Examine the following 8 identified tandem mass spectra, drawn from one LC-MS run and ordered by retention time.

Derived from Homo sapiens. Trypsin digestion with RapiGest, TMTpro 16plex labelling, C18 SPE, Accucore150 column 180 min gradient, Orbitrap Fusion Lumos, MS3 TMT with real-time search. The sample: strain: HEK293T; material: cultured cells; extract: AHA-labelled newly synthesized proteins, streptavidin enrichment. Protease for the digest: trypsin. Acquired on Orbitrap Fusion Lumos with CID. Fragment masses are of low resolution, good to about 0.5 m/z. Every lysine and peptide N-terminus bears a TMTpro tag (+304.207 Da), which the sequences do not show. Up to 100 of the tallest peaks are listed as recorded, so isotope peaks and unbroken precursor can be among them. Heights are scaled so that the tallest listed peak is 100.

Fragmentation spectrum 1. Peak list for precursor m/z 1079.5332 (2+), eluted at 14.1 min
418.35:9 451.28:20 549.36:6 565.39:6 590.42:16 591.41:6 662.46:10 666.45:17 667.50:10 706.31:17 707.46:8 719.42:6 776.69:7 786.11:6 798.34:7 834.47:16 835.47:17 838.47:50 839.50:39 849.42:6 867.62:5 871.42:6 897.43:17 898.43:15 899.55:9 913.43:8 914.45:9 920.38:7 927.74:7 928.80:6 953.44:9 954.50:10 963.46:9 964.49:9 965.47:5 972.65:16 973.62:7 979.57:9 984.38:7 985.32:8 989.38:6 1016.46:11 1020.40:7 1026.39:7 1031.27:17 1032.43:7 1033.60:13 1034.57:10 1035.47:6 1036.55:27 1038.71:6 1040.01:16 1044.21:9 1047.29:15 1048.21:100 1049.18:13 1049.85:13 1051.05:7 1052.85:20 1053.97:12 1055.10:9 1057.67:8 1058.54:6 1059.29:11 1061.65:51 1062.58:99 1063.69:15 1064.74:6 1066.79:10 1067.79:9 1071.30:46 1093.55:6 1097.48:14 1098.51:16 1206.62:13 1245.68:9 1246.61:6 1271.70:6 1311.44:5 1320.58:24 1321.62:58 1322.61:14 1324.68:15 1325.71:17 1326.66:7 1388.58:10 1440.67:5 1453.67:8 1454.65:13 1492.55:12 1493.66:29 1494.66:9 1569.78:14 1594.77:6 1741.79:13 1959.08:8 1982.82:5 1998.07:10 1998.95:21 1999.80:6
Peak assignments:
838.47,y(5)
1320.58,b(9)
451.28,y(1)
666.45,y(3)
834.47,b(5)
590.42,b(3)
1324.68,y(9)
1492.55,b(11)
667.50,y(3) isotope
963.46,b(6)
953.44,y(6)
418.35,b(1)
565.39,y(2)
591.41,b(3) isotope
719.42,b(4)
Likeliest peptide: LGDEDEEIDGDTNK (high)
Modified residues: only the fixed ones
Explained intensity: 16%
Observed mass: 2157.052 Da

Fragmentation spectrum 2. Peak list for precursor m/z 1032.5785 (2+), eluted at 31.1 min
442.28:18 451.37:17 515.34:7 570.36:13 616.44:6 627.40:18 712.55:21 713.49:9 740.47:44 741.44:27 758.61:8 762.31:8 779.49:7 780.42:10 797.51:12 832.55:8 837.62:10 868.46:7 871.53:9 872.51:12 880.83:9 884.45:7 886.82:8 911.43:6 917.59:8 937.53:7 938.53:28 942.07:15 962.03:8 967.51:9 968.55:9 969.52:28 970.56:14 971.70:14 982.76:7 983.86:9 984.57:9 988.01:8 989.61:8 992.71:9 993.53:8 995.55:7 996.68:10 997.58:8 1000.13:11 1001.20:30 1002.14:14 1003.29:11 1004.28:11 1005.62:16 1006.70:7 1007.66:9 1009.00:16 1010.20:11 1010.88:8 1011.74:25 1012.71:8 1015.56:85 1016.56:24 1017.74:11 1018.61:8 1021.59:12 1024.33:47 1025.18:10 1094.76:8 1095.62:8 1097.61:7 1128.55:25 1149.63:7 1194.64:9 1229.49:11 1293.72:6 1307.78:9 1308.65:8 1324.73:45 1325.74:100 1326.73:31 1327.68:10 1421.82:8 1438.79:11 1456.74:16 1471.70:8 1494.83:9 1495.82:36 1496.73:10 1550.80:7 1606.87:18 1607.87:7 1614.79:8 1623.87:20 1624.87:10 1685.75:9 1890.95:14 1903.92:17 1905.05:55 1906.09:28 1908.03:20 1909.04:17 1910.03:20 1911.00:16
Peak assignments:
1324.73,y(11)
740.47,b(4)
741.44,b(4) isotope
712.55,a(4)
627.40,b(3)
442.28,b(1)
570.36,b(2)
837.62,b(5)
1307.78,y(11)-NH3
871.53,y(7)
1494.83,y(13)
1094.76,b(7)
758.61,y(6)
1308.65,y(11)-NH3 isotope
832.55,b(12)++
937.53,a(6)
515.34,y(4)
Likeliest peptide: HQGLPQEVLNENLLR (fairly high)
Modified residues: only the fixed ones
Explained intensity: 17%
Observed mass: 2063.142 Da

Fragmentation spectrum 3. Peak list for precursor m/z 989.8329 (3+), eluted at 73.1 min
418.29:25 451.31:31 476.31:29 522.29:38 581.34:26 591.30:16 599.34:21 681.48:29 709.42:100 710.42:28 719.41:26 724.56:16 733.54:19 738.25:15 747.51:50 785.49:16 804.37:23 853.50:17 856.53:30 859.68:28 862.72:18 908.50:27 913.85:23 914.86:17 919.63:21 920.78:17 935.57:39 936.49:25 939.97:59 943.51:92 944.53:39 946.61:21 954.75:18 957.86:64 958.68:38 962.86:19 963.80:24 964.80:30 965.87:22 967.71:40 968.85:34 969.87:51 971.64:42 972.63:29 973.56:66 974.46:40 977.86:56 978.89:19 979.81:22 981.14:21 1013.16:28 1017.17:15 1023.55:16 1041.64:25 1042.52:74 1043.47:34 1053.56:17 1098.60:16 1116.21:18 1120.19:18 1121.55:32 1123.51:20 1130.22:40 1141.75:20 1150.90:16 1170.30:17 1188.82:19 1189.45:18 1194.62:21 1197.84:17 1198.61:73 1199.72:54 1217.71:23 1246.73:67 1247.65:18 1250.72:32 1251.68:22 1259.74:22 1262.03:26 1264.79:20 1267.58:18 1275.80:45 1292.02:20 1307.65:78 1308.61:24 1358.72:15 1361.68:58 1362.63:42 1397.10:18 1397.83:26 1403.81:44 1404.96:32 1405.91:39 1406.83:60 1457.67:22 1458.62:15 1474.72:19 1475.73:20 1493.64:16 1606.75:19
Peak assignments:
709.42,b(3)
943.51,y(8)
1307.65,b(9)
1042.52,y(9)
1198.61,y(11)
1246.73,b(19)++
1361.68,y(12)
1199.72,y(11) isotope
1275.80,y(22)++
1362.63,y(12) isotope
1130.22,y(20)++
944.53,y(8) isotope
935.57,b(5)
1043.47,y(9) isotope
1121.55,b(7)
1250.72,b(8)
856.53,y(7)
476.31,y(4)
681.48,y(12)++ or a(3)
1013.16,b(15)++
859.68,y(15)++
710.42,b(3) isotope
581.34,b(2)
719.41,y(6)
936.49,b(5) isotope
418.29,b(1)
963.80,b(14)++
1308.61,b(9) isotope
804.37,b(11)++
1251.68,b(8) isotope
1475.73,b(10)-H2O
1606.75,b(11)
1474.72,y(13)
1397.10,b(22)++
1116.21,b(17)-H2O++
1493.64,b(10)
591.30,y(5)
1017.17,y(18)++
Likeliest peptide: IYQPEGEEGWLYGVVSHQDSITR (high)
Modified residues: only the fixed ones
Explained intensity: 46%
Observed mass: 2966.477 Da

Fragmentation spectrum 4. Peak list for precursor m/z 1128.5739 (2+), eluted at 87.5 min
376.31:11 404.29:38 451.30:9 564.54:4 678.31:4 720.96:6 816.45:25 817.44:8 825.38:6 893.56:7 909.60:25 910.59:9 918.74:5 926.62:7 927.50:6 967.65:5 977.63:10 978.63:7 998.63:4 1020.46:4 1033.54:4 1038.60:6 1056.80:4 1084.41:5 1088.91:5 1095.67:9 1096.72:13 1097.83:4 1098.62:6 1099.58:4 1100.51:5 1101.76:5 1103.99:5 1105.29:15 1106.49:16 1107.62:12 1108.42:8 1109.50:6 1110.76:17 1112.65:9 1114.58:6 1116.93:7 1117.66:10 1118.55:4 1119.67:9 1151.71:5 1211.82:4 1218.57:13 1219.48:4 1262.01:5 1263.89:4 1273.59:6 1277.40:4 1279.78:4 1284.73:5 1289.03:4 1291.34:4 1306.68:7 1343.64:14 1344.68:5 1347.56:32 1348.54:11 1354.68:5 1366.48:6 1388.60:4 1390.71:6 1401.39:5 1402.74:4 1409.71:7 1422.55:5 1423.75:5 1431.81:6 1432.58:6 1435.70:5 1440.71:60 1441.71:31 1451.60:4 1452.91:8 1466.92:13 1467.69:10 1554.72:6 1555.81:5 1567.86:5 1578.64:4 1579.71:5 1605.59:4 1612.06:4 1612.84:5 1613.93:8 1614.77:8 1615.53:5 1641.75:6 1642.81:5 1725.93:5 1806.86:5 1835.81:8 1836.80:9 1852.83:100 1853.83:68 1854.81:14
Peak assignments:
1852.83,y(15)
1853.83,y(15) isotope
1440.71,y(11)
404.29,b(1)
1441.71,y(11) isotope
816.45,b(5)
1343.64,y(10)
376.31,a(1)
1117.66,y(8)
1836.80,y(15)-NH3 isotope
1119.67,precursor-H2O++
1835.81,y(15)-NH3
817.44,b(5) isotope
1641.75,y(13)
720.96,y(11)++
1431.81,b(10)
825.38,y(6)
1554.72,y(12)
1555.81,y(12) isotope
1725.93,b(12)
1100.51,y(8)-NH3
1642.81,y(13) isotope
1344.68,y(10) isotope
1284.73,b(9)-H2O
678.31,y(5)
1118.55,y(8) isotope
1578.64,b(11)
Likeliest peptide: VPNSNPPEYEFFWGLR (high)
Modified residues: only the fixed ones
Explained intensity: 47%
Observed mass: 2255.133 Da

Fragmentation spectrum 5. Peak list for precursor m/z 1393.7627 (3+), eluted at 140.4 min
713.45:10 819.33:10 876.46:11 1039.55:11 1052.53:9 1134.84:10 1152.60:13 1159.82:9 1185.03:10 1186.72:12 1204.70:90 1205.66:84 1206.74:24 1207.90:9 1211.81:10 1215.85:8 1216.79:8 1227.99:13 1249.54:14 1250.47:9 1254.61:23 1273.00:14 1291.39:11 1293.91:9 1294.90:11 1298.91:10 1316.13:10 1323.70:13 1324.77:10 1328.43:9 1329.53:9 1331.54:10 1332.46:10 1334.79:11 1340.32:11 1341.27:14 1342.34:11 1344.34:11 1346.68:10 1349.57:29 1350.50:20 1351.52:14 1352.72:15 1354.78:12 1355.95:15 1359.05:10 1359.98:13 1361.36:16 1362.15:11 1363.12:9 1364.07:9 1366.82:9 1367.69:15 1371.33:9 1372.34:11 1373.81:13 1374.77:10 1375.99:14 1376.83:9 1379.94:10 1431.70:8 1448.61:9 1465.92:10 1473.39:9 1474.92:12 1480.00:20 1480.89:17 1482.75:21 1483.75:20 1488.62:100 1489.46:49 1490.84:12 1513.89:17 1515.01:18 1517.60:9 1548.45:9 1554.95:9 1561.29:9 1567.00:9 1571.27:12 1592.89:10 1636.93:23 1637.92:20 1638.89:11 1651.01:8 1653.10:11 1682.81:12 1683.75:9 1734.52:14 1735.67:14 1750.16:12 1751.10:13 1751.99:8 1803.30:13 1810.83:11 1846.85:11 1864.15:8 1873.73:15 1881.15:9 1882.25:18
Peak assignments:
1488.62,b(20)++
1204.70,y(10)
1205.66,y(10) isotope
1349.57,y(20)++ or b(9)-H2O
1636.93,y(11)
1482.75,b(10)
1637.92,y(11) isotope
1483.75,b(10) isotope
1367.69,b(9)
1751.10,y(12) isotope
1152.60,b(7)
1750.16,y(12)
1682.81,b(12)
876.46,b(5)
1039.55,b(6)
1810.83,b(13)
713.45,b(4)
1134.84,y(16)++
1298.91,y(19)++
1683.75,b(12) isotope
1215.85,b(18)++
Likeliest peptide: IASHYYITNDTVQTYNQLLKPTLSEIELFR (high)
Modified residues: only the fixed ones
Explained intensity: 36%
Observed mass: 4178.266 Da

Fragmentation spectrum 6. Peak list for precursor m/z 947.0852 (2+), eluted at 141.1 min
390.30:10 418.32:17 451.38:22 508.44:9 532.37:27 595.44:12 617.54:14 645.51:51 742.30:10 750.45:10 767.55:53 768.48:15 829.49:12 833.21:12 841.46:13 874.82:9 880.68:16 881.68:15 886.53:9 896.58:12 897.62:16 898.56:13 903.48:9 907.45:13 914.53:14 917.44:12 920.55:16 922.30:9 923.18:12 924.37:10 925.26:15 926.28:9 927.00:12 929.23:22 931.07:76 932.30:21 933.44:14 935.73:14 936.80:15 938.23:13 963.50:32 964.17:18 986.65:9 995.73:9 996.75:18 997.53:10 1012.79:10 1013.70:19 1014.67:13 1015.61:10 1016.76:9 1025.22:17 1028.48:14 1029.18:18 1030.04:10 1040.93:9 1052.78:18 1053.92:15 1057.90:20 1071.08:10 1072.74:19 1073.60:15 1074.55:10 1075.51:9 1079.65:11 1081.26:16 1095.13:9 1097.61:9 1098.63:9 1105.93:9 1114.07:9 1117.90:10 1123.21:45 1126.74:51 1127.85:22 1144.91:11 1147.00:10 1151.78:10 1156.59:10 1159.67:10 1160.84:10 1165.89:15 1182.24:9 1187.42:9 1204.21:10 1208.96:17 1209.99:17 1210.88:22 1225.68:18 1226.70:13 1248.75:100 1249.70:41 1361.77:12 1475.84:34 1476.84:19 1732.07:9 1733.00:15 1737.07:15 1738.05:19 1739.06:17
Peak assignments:
1248.75,y(11)
767.55,y(6)
1126.74,b(8)
645.51,b(3)
1249.70,y(11) isotope
1475.84,y(13)
532.37,b(2)
1127.85,b(8) isotope
1013.70,b(7)
1476.84,y(13) isotope
1052.78,y(9)
418.32,b(1)
880.68,y(7)
768.48,y(6) isotope
617.54,a(3)
1014.67,b(7) isotope
938.23,precursor-H2O++
841.46,b(5)
1361.77,y(12)
750.45,y(6)-NH3
1151.78,y(10)
390.30,a(1)
995.73,b(7)-H2O
Likeliest peptide: INLPVTALPPLWVR (high)
Modified residues: only the fixed ones
Explained intensity: 35%
Observed mass: 1892.156 Da

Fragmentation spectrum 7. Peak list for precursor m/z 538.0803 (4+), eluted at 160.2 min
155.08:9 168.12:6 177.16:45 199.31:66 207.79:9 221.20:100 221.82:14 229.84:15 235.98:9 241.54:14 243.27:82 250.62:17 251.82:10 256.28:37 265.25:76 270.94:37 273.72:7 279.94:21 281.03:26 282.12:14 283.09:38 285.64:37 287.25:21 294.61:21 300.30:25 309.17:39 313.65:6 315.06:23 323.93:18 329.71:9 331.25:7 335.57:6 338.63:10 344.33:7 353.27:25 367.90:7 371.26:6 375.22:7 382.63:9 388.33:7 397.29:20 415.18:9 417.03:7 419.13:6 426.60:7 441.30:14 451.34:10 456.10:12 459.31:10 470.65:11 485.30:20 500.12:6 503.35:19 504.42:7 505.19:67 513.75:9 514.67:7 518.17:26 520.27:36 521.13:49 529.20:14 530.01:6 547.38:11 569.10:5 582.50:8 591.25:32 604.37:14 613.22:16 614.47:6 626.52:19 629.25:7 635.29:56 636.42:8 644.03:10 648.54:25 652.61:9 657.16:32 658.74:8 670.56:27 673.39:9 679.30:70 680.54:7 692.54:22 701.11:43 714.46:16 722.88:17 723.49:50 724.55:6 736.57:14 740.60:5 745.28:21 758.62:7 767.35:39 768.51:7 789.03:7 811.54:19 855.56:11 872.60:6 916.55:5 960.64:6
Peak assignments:
679.30,y(3)
635.29,b(9)++
767.35,y(11)++
692.54,b(10)++
811.54,b(5)-H2O
604.37,y(8)++
529.20,b(7)++ or b(2)-NH3
547.38,y(7)++ or y(2)-NH3
451.34,y(1)
Likeliest peptide: QLAVLLNVLDSDIK (fairly high)
Modified residues: only the fixed ones
Explained intensity: 13%
Observed mass: 2148.292 Da

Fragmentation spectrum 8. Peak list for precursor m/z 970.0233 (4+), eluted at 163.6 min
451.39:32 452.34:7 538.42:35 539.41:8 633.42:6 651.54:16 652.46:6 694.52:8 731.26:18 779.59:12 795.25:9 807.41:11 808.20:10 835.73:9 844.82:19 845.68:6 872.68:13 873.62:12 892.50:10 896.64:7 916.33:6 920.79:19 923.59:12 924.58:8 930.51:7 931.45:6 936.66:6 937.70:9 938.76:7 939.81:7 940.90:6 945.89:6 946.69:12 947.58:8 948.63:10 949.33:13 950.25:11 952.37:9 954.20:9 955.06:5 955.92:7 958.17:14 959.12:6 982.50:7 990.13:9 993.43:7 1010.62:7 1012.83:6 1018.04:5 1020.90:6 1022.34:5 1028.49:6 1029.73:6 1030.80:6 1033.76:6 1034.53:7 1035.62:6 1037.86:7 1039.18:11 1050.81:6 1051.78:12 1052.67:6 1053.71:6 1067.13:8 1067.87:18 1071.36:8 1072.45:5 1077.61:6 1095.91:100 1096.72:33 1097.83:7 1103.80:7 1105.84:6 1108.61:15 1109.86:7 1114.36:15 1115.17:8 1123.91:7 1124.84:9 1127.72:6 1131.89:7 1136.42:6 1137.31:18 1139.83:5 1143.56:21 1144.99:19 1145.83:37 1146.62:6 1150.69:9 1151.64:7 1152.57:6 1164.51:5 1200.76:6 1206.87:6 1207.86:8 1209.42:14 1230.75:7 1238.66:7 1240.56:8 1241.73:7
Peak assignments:
1095.91,b(17)++
538.42,y(2)
451.39,y(1)
651.54,y(3)
1209.42,b(19)++
958.17,y(15)++
779.59,y(4)
1039.18,b(16)++
892.50,y(5)
795.25,y(12)++
694.52,b(3)
539.41,y(2) isotope
452.34,y(1) isotope
652.46,y(3) isotope
1050.81,y(7)
Likeliest peptide: YLLGNNSSEDSFLFANIVQPLAETGLQLSK (high)
Modified residues: only the fixed ones
Explained intensity: 27%
Observed mass: 3876.064 Da